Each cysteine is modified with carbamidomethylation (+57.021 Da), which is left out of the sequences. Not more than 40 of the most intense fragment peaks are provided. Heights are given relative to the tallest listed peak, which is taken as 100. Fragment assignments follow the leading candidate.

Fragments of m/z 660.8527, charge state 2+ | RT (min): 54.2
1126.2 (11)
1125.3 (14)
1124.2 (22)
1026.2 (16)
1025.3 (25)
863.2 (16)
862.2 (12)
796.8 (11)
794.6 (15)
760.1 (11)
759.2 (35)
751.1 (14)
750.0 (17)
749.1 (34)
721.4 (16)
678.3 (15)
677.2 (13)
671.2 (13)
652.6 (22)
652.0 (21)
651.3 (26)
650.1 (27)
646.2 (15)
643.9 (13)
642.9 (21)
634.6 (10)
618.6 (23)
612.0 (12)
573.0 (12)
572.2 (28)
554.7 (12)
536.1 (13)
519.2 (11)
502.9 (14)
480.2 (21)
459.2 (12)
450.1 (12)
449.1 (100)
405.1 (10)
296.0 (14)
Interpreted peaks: y3 +TER (405.1); y4 +M (536.1); y5 +N (650.1); y6 +V (749.1); y7 +L (862.2); y8 +Y (1025.3); y9 +V (1124.2); b3 +PVV (296.0); b4 +Y (459.2); b5 +L (572.2); b6 +V (671.2); b5 M+1 (573.0); y6 M+1 (750.0); y8 M+1 (1026.2); y9 M+1 (1125.3)
Likeliest peptide: PVVYLVNMTER, confident, 99%
Elemental formula: C59H97N15O17S
Precursor mass error: +0.1 ppm
Intensity explained: 35%
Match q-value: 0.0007
Stretches of unproven order: P1-V2, T9-R11

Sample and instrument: Untargeted LC-MS runs of samples labelled Opuntia (prickly pear cactus), in two groups coded E and EndoR that were acquired on different occasions. Protein cleavage by trypsin. The technique used to fragment the peptides was CID. Fragment masses are of low resolution, good to about 0.5 m/z.